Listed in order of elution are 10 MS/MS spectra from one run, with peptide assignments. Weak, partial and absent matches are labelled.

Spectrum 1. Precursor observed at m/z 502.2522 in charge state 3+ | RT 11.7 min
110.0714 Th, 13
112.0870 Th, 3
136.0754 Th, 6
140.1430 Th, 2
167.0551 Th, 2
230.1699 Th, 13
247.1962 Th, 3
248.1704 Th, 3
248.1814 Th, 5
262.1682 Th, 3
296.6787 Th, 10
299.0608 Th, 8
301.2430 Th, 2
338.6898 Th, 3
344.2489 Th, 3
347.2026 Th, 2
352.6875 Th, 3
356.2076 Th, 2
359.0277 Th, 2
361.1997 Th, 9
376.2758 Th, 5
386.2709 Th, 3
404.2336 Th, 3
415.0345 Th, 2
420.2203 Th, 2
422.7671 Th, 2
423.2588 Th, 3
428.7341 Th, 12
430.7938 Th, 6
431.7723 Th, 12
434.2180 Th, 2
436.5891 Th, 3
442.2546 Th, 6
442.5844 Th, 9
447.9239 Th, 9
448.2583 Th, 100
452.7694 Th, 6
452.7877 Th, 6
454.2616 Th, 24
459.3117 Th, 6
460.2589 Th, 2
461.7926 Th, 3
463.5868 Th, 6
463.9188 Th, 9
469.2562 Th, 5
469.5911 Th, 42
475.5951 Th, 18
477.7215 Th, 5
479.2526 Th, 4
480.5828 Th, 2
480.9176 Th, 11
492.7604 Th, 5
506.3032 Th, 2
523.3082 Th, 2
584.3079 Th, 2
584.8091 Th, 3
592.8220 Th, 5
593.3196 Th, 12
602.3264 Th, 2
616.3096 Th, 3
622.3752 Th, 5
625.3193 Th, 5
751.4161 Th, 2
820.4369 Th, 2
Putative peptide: [TMT6plex]-RHS[Phospho]EYM[Oxidation]K[TMT6plex]
Probability: 98%
Labelled peaks: precursor-H3PO4^3 at 469.5911, immonium H at 110.0714, whole tag at 230.1699, precursor-CH4SO^3 at 480.9176, b3-H3PO4^2 at 296.6787, b4-H3PO4^2 at 361.1997, y2-CH4SO at 459.3117, immonium Y at 136.0754, y1 at 376.2758, y3-CH4SO at 622.3752, b1 at 386.2709, b2^2 at 262.1682, immonium R-NH3 at 112.0870, y4-CH4SO at 751.4161, b2-NH3 at 506.3032, y2 at 523.3082

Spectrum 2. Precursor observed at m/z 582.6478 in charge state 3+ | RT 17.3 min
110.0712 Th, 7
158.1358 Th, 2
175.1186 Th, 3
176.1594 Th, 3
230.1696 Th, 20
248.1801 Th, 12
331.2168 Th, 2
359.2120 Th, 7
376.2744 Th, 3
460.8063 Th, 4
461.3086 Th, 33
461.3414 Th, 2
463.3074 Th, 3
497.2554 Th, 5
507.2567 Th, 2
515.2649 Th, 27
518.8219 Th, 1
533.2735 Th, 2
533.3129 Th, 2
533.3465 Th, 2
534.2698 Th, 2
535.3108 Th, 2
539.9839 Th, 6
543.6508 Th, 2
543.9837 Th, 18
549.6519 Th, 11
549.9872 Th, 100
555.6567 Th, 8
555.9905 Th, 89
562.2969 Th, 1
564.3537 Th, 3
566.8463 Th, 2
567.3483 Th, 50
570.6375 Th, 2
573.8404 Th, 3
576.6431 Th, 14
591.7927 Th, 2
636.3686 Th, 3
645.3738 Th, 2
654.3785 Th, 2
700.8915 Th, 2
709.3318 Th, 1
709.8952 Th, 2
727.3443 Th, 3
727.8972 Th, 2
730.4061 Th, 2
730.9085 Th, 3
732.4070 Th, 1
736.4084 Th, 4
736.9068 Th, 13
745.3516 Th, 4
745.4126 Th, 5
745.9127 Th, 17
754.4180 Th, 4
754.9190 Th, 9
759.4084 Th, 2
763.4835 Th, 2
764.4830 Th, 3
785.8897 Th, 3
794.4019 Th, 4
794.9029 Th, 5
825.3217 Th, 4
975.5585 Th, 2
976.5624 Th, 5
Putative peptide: [TMT6plex]-ESS[Phospho]PDK[TMT6plex]TSK[TMT6plex]
Probability: 90%
Alternatives: [TMT6plex]-ES[Phospho]SPDK[TMT6plex]TSK[TMT6plex], probability 10%
Labelled peaks under the best match: precursor-H3PO4^3 at 549.9872, y6^2 at 567.3483, y4^2 at 461.3086, b3-H3PO4 at 515.2649, whole tag at 230.1696, precursor-H2O^3 at 576.6431, b1 at 359.2120, b5 at 825.3217, b5-H3PO4 at 727.3443, y1 at 376.2744, y3 at 564.3537, y2 at 463.3074, a1 at 331.2168, y8-H3PO4^2 at 645.3738, b6^2 at 591.7927, y5^2 at 518.8219

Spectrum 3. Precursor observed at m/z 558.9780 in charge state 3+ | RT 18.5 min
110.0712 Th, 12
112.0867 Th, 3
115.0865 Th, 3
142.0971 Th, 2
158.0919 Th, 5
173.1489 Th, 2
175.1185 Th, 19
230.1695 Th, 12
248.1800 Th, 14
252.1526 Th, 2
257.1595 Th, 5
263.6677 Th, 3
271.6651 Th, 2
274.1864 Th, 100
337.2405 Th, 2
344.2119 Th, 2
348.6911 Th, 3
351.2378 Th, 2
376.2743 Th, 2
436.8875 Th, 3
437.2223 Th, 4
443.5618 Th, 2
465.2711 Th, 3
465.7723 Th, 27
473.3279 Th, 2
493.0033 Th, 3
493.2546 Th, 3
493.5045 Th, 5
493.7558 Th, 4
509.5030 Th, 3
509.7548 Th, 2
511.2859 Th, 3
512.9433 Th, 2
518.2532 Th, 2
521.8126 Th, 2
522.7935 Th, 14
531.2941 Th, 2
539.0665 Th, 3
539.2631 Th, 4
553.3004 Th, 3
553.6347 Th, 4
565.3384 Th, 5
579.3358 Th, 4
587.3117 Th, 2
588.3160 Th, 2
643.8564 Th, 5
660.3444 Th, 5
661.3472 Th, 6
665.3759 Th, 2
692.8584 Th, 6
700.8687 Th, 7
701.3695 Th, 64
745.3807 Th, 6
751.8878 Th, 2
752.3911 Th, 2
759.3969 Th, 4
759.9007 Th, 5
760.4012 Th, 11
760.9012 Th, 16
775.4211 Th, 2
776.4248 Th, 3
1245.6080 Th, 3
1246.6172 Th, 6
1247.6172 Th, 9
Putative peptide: [TMT6plex]-NK[TMT6plex]NDNIEDVR
Probability: 99%
Labelled peaks: y2 at 274.1864, b8^2 at 701.3695, b4^2 at 465.7723, y1 at 175.1185, b5^2 at 522.7935, whole tag at 230.1695, b8-NH3^2 at 692.8584, y6 at 745.3807, b7^2 at 643.8564, y1-NH3 at 158.0919, y2-NH3 at 257.1595, b6^2 at 579.3358, precursor-NH3^3+i at 553.6347, precursor-NH3^3 at 553.3004, immonium R-NH3 at 112.0867, y4 at 518.2532, b2^2 at 351.2378, b1 at 344.2119

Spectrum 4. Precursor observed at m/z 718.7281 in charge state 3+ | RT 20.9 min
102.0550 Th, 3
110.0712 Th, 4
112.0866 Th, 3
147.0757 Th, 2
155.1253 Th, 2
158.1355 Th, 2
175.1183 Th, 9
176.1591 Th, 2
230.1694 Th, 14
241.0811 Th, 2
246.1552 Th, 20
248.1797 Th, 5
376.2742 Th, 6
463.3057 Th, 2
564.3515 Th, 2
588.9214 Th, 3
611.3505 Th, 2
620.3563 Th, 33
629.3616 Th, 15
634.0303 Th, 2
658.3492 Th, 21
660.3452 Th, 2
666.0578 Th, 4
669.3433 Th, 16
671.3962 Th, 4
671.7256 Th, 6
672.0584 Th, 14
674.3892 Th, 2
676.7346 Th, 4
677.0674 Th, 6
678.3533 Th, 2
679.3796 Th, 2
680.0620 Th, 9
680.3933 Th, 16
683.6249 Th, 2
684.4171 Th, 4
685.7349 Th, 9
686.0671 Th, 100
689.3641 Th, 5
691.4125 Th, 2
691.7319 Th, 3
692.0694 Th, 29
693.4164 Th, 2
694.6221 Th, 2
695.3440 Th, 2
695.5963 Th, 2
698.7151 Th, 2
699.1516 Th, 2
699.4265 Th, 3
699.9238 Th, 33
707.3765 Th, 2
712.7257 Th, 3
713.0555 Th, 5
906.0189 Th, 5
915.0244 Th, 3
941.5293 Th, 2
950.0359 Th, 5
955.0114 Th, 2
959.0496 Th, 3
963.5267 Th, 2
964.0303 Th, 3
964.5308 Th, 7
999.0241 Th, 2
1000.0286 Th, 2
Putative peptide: [TMT6plex]-TQTELRK[TMT6plex]T[Phospho]PVSEAR
Probability: 90%
Labelled peaks: precursor-H3PO4^3 at 686.0671, b8-H3PO4^2 at 699.9238, y6 at 658.3492, y2 at 246.1552, whole tag at 230.1694, y1 at 175.1183, b12-H3PO4^2 at 906.0189, b4 at 689.3641, precursor-NH3^3 at 713.0555, y10-H3PO4^2 at 684.4171, precursor-H2O^3 at 712.7257, immonium R-NH3 at 112.0866, immonium E at 102.0550, b6-NH3 at 941.5293, b12^2 at 955.0114

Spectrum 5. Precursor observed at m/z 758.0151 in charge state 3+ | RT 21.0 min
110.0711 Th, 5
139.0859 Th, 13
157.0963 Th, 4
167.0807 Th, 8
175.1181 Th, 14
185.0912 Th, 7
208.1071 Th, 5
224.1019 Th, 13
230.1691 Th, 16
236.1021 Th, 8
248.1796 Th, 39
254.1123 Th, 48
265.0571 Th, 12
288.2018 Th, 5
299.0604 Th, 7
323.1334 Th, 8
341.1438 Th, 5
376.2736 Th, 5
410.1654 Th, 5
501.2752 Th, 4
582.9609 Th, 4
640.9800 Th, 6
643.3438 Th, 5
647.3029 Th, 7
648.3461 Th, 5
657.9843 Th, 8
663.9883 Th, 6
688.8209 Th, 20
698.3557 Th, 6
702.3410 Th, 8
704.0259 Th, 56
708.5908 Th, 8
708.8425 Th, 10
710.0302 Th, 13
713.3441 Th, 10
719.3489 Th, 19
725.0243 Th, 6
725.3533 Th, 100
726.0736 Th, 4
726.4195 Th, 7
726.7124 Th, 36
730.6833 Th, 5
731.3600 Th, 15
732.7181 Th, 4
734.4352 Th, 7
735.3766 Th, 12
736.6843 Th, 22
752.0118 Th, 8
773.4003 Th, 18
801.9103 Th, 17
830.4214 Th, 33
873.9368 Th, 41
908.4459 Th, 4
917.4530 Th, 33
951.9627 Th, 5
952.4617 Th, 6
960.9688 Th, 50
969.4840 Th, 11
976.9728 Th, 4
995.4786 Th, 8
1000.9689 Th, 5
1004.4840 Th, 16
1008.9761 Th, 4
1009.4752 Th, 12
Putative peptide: [TMT6plex]-S[Phospho]PSSSSGGPYSPHSFASPAR
Probability: 25%
Alternatives: [TMT6plex]-SPS[Phospho]SSSGGPYSPHSFASPAR, probability 15%; [TMT6plex]-SPSSSSGGPY[Phospho]SPHSFASPAR, probability 10%; [TMT6plex]-SPSS[Phospho]SSGGPYSPHSFASPAR, probability 10%; something unlisted, probability 40%
Labelled peaks under the best match: precursor-H3PO4^3 at 725.3533, whole tag at 230.1691, y1 at 175.1181, y7 at 735.3766, y9 at 969.4840, precursor-H2O^3 at 752.0118, y9-NH3 at 952.4617, y6 at 648.3461, immonium H at 110.0711, y5 at 501.2752

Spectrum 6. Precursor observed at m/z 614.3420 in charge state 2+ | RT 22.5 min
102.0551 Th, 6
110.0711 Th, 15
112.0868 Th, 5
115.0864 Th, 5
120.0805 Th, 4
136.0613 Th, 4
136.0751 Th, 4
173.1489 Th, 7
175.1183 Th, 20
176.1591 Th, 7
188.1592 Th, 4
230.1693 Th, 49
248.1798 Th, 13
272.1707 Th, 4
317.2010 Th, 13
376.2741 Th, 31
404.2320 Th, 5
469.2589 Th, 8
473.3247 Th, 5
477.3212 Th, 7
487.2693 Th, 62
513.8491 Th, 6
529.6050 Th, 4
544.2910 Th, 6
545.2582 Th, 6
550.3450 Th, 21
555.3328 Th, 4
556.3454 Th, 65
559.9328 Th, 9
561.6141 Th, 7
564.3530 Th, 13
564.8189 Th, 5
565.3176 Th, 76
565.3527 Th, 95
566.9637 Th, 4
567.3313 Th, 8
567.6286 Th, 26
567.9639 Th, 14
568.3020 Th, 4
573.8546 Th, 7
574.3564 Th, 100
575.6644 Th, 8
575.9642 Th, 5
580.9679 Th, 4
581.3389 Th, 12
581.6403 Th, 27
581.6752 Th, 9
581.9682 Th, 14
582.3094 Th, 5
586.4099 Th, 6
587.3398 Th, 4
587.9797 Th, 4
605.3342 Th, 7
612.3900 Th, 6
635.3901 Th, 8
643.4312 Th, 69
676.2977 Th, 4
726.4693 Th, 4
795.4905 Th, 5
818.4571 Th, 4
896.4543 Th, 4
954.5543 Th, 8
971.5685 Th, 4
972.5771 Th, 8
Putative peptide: [TMT6plex]-SST[Phospho]PGLK[TMT6plex]
Probability: 95%
Labelled peaks: precursor-H3PO4^2 at 565.3527, y4 at 643.4312, b3-H3PO4 at 487.2693, whole tag at 230.1693, y1 at 376.2741, b1 at 317.2010, precursor-H2O^2 at 605.3342, b2 at 404.2320, y5-H3PO4 at 726.4693

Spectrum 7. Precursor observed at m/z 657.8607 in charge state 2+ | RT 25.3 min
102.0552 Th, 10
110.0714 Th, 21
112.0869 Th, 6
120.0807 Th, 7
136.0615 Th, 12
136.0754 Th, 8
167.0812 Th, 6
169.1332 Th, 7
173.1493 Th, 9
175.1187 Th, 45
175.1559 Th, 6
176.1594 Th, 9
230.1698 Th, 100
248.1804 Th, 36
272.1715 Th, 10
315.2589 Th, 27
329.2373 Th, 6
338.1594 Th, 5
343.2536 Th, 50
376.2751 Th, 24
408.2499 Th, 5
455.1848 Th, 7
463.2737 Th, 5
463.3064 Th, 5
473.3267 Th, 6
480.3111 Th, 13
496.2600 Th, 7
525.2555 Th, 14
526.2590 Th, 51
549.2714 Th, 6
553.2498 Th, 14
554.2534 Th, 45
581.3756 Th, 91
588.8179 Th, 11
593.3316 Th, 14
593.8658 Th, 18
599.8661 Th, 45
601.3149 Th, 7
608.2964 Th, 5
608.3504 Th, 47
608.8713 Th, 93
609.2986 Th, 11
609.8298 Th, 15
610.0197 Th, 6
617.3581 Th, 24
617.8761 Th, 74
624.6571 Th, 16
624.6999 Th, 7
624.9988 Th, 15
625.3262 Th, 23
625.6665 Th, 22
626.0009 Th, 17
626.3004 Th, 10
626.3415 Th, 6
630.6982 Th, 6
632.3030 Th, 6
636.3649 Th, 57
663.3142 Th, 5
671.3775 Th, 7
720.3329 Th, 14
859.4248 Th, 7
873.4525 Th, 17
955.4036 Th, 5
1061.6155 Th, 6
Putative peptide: [TMT6plex]-LHSS[Phospho]PPLVR
Probability: 80%
Alternatives: [TMT6plex]-LHS[Phospho]SPPLVR, probability 15%
Labelled peaks under the best match: whole tag at 230.1698, precursor-H3PO4^2 at 608.8713, y5 at 581.3756, b4-H3PO4 at 636.3649, b1 at 343.2536, y1 at 175.1187, a1 at 315.2589, immonium H at 110.0714, b2 at 480.3111, immonium R-NH3 at 112.0869

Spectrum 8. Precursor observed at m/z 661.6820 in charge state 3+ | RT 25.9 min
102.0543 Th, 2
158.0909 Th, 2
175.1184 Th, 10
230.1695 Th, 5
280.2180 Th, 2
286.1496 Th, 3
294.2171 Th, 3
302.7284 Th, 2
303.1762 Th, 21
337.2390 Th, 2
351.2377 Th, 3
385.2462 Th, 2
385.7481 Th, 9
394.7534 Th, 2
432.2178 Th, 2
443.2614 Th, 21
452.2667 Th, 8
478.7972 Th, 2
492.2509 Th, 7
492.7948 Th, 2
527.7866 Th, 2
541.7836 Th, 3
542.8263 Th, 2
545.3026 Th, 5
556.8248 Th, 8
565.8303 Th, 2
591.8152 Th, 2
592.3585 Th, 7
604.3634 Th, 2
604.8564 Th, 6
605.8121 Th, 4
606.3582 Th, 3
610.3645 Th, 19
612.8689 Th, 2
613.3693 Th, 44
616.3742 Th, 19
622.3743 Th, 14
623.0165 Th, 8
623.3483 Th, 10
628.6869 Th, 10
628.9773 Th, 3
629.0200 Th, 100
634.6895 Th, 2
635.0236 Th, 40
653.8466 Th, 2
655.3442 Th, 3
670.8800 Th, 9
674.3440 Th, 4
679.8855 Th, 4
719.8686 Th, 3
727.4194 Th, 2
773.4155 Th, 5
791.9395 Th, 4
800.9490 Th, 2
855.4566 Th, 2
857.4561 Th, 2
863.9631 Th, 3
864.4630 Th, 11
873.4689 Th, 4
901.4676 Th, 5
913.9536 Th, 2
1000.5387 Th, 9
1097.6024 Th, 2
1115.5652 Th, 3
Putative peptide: [TMT6plex]-K[TMT6plex]NS[Phospho]DVQVEIEQR
Probability: 99%
Labelled peaks: precursor-H3PO4^3 at 629.0200, y2 at 303.1762, b4-H3PO4^2 at 443.2614, y1 at 175.1184, b3-H3PO4^2 at 385.7481, b8-H3PO4^2 at 670.8800, y8 at 1000.5387, b6-H3PO4^2 at 556.8248, b4^2 at 492.2509, y4 at 545.3026, y6 at 773.4155, whole tag at 230.1695, y7 at 901.4676, b10-H3PO4^2 at 791.9395, b6^2 at 605.8121, y5 at 674.3440, y9 at 1115.5652, b5^2 at 541.7836, b8^2 at 719.8686, b7-H3PO4^2 at 606.3582, b1^2 at 294.2171, y2-NH3 at 286.1496, b7^2 at 655.3442, b2^2 at 351.2377, immonium E at 102.0543, b5-H3PO4^2 at 492.7948, y3 at 432.2178, y1-NH3 at 158.0909, b9-H3PO4^2 at 727.4194

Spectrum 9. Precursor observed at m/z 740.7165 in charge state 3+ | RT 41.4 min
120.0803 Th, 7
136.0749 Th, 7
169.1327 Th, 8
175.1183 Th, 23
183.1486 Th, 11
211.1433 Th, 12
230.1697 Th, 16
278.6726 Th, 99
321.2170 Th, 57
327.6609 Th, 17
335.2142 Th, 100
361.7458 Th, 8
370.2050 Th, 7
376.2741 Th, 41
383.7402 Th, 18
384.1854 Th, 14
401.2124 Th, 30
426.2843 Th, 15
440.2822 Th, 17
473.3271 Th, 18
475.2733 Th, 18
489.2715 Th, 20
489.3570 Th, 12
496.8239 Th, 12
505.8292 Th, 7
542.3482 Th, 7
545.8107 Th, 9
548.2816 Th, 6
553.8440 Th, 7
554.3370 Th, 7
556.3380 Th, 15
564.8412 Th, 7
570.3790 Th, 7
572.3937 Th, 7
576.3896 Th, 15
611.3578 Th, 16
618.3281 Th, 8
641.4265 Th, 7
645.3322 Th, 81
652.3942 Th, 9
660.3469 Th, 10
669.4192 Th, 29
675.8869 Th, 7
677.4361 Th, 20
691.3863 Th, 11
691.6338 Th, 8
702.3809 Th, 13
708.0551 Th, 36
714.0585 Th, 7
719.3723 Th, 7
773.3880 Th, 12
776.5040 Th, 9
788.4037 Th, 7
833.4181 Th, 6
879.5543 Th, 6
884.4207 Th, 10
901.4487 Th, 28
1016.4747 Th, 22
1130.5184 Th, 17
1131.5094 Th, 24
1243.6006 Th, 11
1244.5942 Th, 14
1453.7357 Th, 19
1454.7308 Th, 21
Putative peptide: [TMT6plex]-RTS[Phospho]IPLLNDQQPFPER
Probability: 90%
Alternatives: [TMT6plex]-RT[Phospho]SIPLLNDQQPFPER, probability 5%
Labelled peaks under the best match: b4-H3PO4^2 at 335.2142, b3-H3PO4^2 at 278.6726, y5 at 645.3322, precursor-H3PO4^3 at 708.0551, y3 at 401.2124, b4-H3PO4 at 669.4192, y7 at 901.4487, y1 at 175.1183, y8 at 1016.4747, y12+i at 1454.7308, b6^2 at 489.2715, y12 at 1453.7357, b5-H3PO4^2 at 383.7402, b3^2 at 327.6609, y9 at 1130.5184, b6-H3PO4^2 at 440.2822, whole tag at 230.1697, b9-H3PO4^2 at 611.3578, b3-H3PO4 at 556.3380, y3-NH3 at 384.1854, y10+i at 1244.5942, int. IP at 211.1433, y6 at 773.3880, b7-H3PO4^2 at 496.8239, int. IP-CO at 183.1486, y10 at 1243.6006, b9^2 at 660.3469, y7-NH3 at 884.4207, b7^2 at 545.8107, b11^2 at 788.4037, b8-H3PO4^2 at 553.8440, immonium F at 120.0803, y4 at 548.2816, b6-H3PO4 at 879.5543

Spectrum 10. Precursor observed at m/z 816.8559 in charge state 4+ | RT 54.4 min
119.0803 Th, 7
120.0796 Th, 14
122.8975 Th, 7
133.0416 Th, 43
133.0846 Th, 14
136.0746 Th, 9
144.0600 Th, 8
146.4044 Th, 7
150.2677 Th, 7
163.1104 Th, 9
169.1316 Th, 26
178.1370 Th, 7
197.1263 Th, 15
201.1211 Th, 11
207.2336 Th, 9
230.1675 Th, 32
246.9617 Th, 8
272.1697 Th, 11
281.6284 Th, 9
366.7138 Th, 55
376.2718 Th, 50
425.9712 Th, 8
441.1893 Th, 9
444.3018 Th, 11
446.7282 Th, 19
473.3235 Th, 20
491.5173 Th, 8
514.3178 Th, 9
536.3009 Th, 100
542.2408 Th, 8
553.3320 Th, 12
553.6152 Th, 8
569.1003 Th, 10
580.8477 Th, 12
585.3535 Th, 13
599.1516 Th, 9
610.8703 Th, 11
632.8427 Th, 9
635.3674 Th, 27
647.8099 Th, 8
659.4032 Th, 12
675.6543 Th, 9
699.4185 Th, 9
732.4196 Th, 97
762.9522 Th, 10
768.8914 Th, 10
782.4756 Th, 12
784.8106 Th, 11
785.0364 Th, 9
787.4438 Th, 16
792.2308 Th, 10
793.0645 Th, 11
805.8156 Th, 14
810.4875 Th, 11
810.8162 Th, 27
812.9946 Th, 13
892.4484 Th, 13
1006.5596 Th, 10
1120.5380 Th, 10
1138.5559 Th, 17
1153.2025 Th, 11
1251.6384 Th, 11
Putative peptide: [Acetyl]-ADS[Phospho]SDDDITDRPPLLET[Phospho]DLTC[Carbamidomethyl]PVC[Carbamidomethyl]K[TMT6plex]
Probability: 20%
Alternatives: [Acetyl]-ADS[Phospho]S[Phospho]DDDITDRPPLLETDLTC[Carbamidomethyl]PVC[Carbamidomethyl]K[TMT6plex], probability 20%; [Acetyl]-ADSS[Phospho]DDDITDRPPLLET[Phospho]DLTC[Carbamidomethyl]PVC[Carbamidomethyl]K[TMT6plex], probability 20%; [Acetyl]-ADS[Phospho]SDDDIT[Phospho]DRPPLLETDLTC[Carbamidomethyl]PVC[Carbamidomethyl]K[TMT6plex], probability 5%; something unlisted, probability 35%
Labelled peaks under the best match: y2 at 536.3009, y4 at 732.4196, y4^2 at 366.7138, y1 at 376.2718, immonium C(cam) at 133.0416, whole tag at 230.1675, y3 at 635.3674, b14^2 at 810.8162, y5^2 at 446.7282, y5 at 892.4484

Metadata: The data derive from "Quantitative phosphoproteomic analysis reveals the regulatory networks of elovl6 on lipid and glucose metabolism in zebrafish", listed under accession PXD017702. Source organism: Danio rerio. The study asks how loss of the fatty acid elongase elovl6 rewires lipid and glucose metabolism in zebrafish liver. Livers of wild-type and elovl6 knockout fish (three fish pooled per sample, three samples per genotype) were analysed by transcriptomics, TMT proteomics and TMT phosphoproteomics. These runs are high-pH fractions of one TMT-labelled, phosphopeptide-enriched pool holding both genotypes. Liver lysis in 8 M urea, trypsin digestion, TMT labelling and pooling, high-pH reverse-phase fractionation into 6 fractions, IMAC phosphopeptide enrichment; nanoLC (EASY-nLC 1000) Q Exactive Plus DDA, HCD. The sample: material: liver; extract: IMAC phosphopeptide enrichment; tmt mix: wild type and elovl6 knockout livers. Proteins were digested with trypsin. Acquisition: HCD on Q Exactive Plus.